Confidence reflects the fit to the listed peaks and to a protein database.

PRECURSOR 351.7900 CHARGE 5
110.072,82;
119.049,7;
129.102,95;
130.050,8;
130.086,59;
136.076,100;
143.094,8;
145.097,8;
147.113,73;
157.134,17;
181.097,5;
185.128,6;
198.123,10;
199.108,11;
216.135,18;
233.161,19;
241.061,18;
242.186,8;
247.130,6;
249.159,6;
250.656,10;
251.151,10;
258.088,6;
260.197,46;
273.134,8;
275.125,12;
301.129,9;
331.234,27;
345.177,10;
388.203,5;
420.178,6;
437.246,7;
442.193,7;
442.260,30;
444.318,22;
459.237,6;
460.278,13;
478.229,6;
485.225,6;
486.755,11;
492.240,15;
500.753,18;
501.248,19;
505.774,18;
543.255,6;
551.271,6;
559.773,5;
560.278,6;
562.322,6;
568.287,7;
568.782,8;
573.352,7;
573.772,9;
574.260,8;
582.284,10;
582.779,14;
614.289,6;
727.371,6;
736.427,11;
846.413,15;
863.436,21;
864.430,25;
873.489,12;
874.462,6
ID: KSENTAIHHYLEALK at M+1
Match probability: 85%
Modified residues: none
Molecular formula: C78H124N22O24
Calculated mass: 1752.9159 Da
Protein match: Interferon-induced protein with tetratricopeptide repeats 5 (IFIT5, Q13325)
Position in protein: 391-405
Taxon: Homo sapiens
Stretches of unproven order: K1-S2, N4-T5
What each peak is: [(110.072, "imm H"), (129.102, "y1-18"), (130.086, "y1-17"), (136.076, "imm Y"), (147.113, "y1"), (157.134, "internal AI-28"), (185.128, "internal AI"), (198.123, "b2-18"), (199.108, "b2-17"), (216.135, "b2"), (242.186, "y2-18"), (247.130, "internal HH-28"), (251.151, "internal IH"), (260.197, "y2"), (273.134, "internal HY-28"), (275.125, "internal HH"), (301.129, "internal HY"), (331.234, "y3"), (345.177, "b3"), (437.246, "y7^2"), (442.193, "b4-17"), (442.260, "y4-18"), (460.278, "y4"), (500.753, "b9-18^2"), (501.248, "b9-17^2"), (505.774, "y8^2"), (543.255, "internal HYLE"), (551.271, "internal IHHY"), (560.278, "b5"), (562.322, "y9^2"), (573.352, "y5"), (582.284, "b10-18^2"), (582.779, "b10-17^2"), (614.289, "b6-17"), (727.371, "b7-17"), (736.427, "y6"), (863.436, "b8-18"), (864.430, "b8-17"), (873.489, "y7")]

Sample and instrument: Source species: Homo sapiens. Cleaved with trypsin. Fragmentation method: HCD.